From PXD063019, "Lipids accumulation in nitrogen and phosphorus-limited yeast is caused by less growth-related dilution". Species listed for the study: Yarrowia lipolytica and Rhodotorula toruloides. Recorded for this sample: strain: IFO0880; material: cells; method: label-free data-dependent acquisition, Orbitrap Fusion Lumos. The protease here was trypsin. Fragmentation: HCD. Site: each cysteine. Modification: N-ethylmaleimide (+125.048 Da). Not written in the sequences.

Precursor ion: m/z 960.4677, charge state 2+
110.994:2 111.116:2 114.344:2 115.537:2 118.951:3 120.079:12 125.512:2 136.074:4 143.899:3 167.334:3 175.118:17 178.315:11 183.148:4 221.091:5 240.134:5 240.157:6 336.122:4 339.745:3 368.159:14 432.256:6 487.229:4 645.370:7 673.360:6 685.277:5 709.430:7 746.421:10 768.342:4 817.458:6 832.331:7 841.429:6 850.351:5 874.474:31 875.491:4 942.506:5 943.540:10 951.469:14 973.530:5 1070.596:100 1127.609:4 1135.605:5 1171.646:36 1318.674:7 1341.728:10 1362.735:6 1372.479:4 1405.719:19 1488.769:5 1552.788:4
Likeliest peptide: YGFFSM(ox)TPVGATNVGSIR, 0.99
Molecular formula: C86H130N22O26S | Theoretical neutral mass: 1918.9247 Da | Precursor error: -2.0 ppm | Explained intensity: 71% | Bond coverage: 13 of 17
Interpreted peaks:
mz,ion
120.079,immonium F
136.074,immonium Y
175.118,y1
221.091,b2
336.122,SM(ox)T internal
368.159,b3
432.256,y4
645.370,y6
746.421,y7
817.458,y8
832.331,b7-H2O
841.429,y16-H2O^2
850.351,b7
874.474,y9
951.469,precursor-H2O^2
973.530,y10
1070.596,y11
1171.646,y12
1318.674,y13
1405.719,y14
1552.788,y15